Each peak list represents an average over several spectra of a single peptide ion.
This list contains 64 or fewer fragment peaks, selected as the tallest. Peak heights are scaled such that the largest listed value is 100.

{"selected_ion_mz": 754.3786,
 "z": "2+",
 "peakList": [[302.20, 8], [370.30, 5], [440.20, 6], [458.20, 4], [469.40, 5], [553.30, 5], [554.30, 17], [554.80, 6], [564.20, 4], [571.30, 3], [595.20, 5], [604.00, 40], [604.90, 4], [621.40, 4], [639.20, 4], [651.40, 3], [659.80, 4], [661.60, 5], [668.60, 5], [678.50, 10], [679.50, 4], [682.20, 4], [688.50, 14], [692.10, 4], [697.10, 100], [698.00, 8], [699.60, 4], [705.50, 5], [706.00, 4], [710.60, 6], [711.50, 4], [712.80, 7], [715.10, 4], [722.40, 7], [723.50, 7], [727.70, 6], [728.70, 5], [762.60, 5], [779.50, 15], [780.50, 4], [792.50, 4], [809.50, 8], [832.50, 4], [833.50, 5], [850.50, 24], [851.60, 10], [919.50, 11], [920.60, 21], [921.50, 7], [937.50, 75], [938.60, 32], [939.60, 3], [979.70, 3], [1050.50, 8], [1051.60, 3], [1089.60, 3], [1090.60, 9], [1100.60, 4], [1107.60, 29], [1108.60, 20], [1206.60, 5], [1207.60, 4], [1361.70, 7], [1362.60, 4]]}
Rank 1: DGEVGISATNRNFK (99%)
Calculated monoisotopic mass: 1506.7427 Da
Explained intensity: 75%
Protein match: Homoaconitase, mitochondrial (lys2, Q9UT74)
Position in protein: 450-463
Species: Schizosaccharomyces pombe
Peak labels:
b3: 302.20
b5-H2O: 440.20
b5: 458.20
y8++: 469.40
b6-H2O: 553.30
y10++ or b6-NH3: 554.30
b6: 571.30
y11++: 604.00
y12++: 668.60
y5: 678.50
y5 iso1: 679.50
y13++: 697.10
y6: 779.50
y6 iso1: 780.50
y7-H2O: 832.50
y7-NH3: 833.50
y7: 850.50
y7 iso1: 851.60
y8-H2O: 919.50
y8-NH3: 920.60
y8-NH3 iso1: 921.50
y8: 937.50
y8 iso1: 938.60
y9: 1050.50
y9 iso1: 1051.60
y10-H2O: 1089.60
y10-NH3: 1090.60
b11: 1100.60
y10: 1107.60
y10 iso1: 1108.60
b13: 1361.70
b13 iso1: 1362.60

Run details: Derived from Schizosaccharomyces pombe. Precursors were fragmented using CID. Low-resolution MS/MS; allow 0.5 m/z on fragment masses.